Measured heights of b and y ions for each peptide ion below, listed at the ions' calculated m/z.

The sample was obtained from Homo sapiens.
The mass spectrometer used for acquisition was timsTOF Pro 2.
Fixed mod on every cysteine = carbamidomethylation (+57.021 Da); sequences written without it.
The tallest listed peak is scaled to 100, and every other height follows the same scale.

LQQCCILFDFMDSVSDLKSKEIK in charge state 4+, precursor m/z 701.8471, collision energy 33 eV
260.197 46 y2
517.334 50 y4
530.239 31 b4
604.366 60 y5
674.870 57 y12²⁺
690.270 75 b5
740.390 100 y13²⁺
803.354 58 b6
871.438 56 y15²⁺
916.438 54 b7
944.972 65 y16²⁺
1001.514 57 y17²⁺
1047.604 34 y9
1058.056 48 y18²⁺
1146.673 30 y10
1479.772 6 y13

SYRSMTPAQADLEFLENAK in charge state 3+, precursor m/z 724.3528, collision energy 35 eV
332.193 63 y3
447.711 95 b8²⁺
461.235 19 y4
511.740 57 b9²⁺
547.258 53 b10²⁺
574.320 53 y5
604.772 81 b11²⁺
625.276 60 b5
661.314 53 b12²⁺
721.388 84 y6
723.367 69 y13²⁺
725.835 51 b13²⁺
726.324 100 b6
773.891 62 y14²⁺
850.430 63 y7
894.414 62 b8
963.515 23 y8
1022.472 22 b9
1078.542 56 y9
1093.510 36 b10
1149.579 60 y10
1208.536 41 b11
1321.620 33 b12
1348.674 31 y12
1445.727 45 y13

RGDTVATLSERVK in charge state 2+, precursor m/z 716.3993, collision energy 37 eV
329.157 45 b3
402.282 91 y3
600.310 59 b6
618.357 100 y5
903.526 65 y8
1002.594 54 y9
1103.642 55 y10

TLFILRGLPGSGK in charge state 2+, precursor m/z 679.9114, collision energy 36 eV
215.139 42 b2
291.166 7 y3
362.207 17 b3
445.241 100 y5
558.325 49 y6
615.346 31 y7
744.477 27 b6
771.447 35 y8
801.498 31 b7
884.531 25 y9
914.582 61 b8
997.615 26 y10
1144.684 19 y11
1155.688 15 b11
1212.710 10 b12

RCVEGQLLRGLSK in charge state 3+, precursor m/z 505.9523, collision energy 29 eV
234.145 41 y2
317.139 42 b2
347.229 67 y3
365.669 59 b6²⁺
416.207 28 b3
422.211 51 b7²⁺
545.250 41 b4
550.825 59 y10²⁺
556.803 64 b9²⁺
560.352 100 y5
585.314 71 b10²⁺
600.359 47 y11²⁺
602.271 28 b5
641.856 70 b11²⁺
673.436 75 y6
685.372 88 b12²⁺
730.330 53 b6
786.520 66 y7
843.414 23 b7
914.578 25 y8
956.498 29 b8
971.600 31 y9

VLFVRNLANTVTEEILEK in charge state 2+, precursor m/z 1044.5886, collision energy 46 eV
276.155 100 y2
389.239 82 y3
502.324 55 y4
615.398 62 b5
631.366 49 y5
760.409 9 y6
842.525 41 b7
861.456 8 y7
913.562 74 b8
960.525 65 y8
1027.605 38 b9
1061.573 33 y9
1128.652 77 b10
1175.615 16 y10
1227.721 49 b11
1246.652 63 y11
1328.769 35 b12
1457.811 38 b13
1473.780 28 y13
1586.854 50 b14
1699.938 33 b15

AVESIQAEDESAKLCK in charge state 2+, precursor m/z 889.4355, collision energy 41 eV
387.187 100 b4
420.228 93 y3
500.271 44 b5
548.323 83 y4
619.360 66 y5
699.367 43 b7
950.461 46 y8
1150.541 69 y10
1278.599 74 y11
1358.643 8 b13

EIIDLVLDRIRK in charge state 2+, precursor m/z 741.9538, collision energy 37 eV
416.298 75 y3
471.245 52 b4
572.399 58 y4
584.329 43 b5
683.397 45 b6
800.510 72 y6
911.508 100 b8

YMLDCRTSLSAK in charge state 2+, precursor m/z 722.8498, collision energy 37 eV
295.111 99 b2
305.182 81 y3
418.266 90 y4
523.222 59 b4
606.346 100 y6
922.477 63 y8
1027.434 75 b8
1037.504 45 y9
1150.589 94 y10
1298.587 62 b11

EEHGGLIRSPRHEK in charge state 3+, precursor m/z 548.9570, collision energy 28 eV
259.092 79 b2
276.155 74 y2
396.151 100 b3
625.360 89 y11²⁺
693.889 49 y12²⁺

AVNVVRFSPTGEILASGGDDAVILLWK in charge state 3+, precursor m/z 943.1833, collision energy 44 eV
285.156 62 b3
333.192 44 y2
384.224 18 b4
446.276 50 y3
483.293 60 b5
536.301 42 b10²⁺
559.360 70 y4
629.333 100 b12²⁺
637.343 63 y12²⁺
639.394 77 b6
672.444 40 y5
672.862 54 y13²⁺
685.875 94 b13²⁺
729.404 40 y14²⁺
742.417 44 b14²⁺
771.513 41 y6
777.936 45 b15²⁺
786.462 88 b7
821.452 46 b16²⁺
842.550 44 y7
873.494 56 b8
878.978 48 y17²⁺
929.501 83 y18²⁺
957.577 50 y8
1071.595 24 b10
1072.604 28 y9
1078.553 32 b22²⁺
1095.078 50 y21²⁺
1128.616 23 b11
1129.625 83 y10
1135.095 41 b23²⁺
1173.129 75 y22²⁺
1186.647 50 y11
1191.637 55 b24²⁺
1257.659 59 b12
1273.679 61 y12
1344.716 50 y13
1370.743 35 b13
1457.800 45 y14
1483.827 42 b14

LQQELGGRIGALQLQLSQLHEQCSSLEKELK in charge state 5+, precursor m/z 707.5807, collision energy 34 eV
242.150 39 b2
260.197 5 y2
423.750 56 y7²⁺
467.266 33 y8²⁺
499.251 40 b4
517.334 41 y4
562.315 50 b11²⁺
612.335 36 b5
618.857 49 b12²⁺
646.377 33 y5
682.886 37 b13²⁺
744.362 54 y12²⁺
846.493 31 y7
859.999 48 b16²⁺
908.449 55 y15²⁺
964.991 38 y16²⁺
995.563 32 b9
1029.020 100 y17²⁺
1052.585 32 b10
1085.562 41 y18²⁺
1093.556 66 y9
1123.622 52 b11
1149.592 10 y19²⁺
1364.765 22 b13

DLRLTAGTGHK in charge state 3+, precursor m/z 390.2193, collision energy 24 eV
364.208 89 b7²⁺
385.219 100 b3
442.241 51 y4
470.770 61 y9²⁺
498.303 72 b4
499.262 85 y5
527.312 96 y10²⁺
570.299 98 y6
599.351 71 b5
671.347 67 y7

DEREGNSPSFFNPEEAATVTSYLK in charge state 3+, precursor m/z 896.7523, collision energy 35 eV
401.178 45 b3
423.260 70 y3
510.292 30 y4
587.242 45 b5
611.340 48 y5
633.773 40 b11²⁺
654.838 100 y12²⁺
690.794 69 b12²⁺
701.285 45 b6
710.408 26 y6
711.859 50 y13²⁺
785.393 81 y14²⁺
788.317 47 b7
803.842 52 b14²⁺
811.456 41 y7
868.363 67 b15²⁺
882.493 33 y8
903.882 36 b16²⁺
939.400 28 b17²⁺
950.970 65 y17²⁺
953.530 97 y9
972.402 53 b9
989.924 41 b18²⁺
1039.458 54 b19²⁺
1082.573 32 y10
1089.982 26 b20²⁺
1119.470 25 b10
1211.615 55 y11
1266.539 15 b11
1271.572 36 b23²⁺
1308.668 60 y12
1380.582 30 b12
1569.780 62 y14